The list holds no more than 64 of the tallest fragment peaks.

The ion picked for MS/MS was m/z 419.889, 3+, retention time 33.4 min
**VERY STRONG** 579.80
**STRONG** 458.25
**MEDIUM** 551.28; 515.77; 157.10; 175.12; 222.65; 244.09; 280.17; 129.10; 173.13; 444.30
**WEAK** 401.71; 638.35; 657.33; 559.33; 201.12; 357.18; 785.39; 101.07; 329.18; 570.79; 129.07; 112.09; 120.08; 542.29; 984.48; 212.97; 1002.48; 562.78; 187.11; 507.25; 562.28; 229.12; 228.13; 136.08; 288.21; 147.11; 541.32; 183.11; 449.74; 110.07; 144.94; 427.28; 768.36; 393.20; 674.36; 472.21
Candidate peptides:
1) VGADLQDDIRR	99%
PTMs: none
Molecular formula: C51H88N18O19
Monoisotopic mass: 1256.6473 Da
Intensity explained: 88%
Backbone bonds with an ion: 9 of 10
Protein match: Mitochondrial enolase superfamily member 1 (ENOSF1, Q2KIA9)
Position in protein: 223-233
Protein's organism: Bos taurus
Measured neutral mass: 1256.645 Da
Annotation: 101.07 -> immonium Q, 112.09 -> immonium R-NH3, 129.07 -> int. GA, 129.10 -> a2+, 157.10 -> b2+, 175.12 -> y1+, 201.12 -> int. DL-CO, 222.65 -> y3++, 228.13 -> b3+, 229.12 -> int. DL, 244.09 -> int. QD, 280.17 -> y4++, 357.18 -> int. DLQ, 393.20 -> y6-NH3++, 401.71 -> y6++, 427.28 -> y3-NH3+, 444.30 -> y3+, 449.74 -> y7-NH3++, 458.25 -> y7++, 507.25 -> y8-NH3++, 515.77 -> y8++, 541.32 -> y4-H2O+, 551.28 -> y9++, 559.33 -> y4+, 570.79 -> y10-H2O++, 579.80 -> y10++, 657.33 -> y5-NH3+, 674.36 -> y5+, 785.39 -> y6-NH3+

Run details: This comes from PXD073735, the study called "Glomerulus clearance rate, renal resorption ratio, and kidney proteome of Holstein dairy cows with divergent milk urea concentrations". The sample was sourced from Bos taurus. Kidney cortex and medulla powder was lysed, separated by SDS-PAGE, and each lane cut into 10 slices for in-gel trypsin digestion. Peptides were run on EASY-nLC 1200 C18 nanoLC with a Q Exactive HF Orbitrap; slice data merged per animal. The protein sample was treated with trypsin for digestion. Source instrument: Q Exactive HF.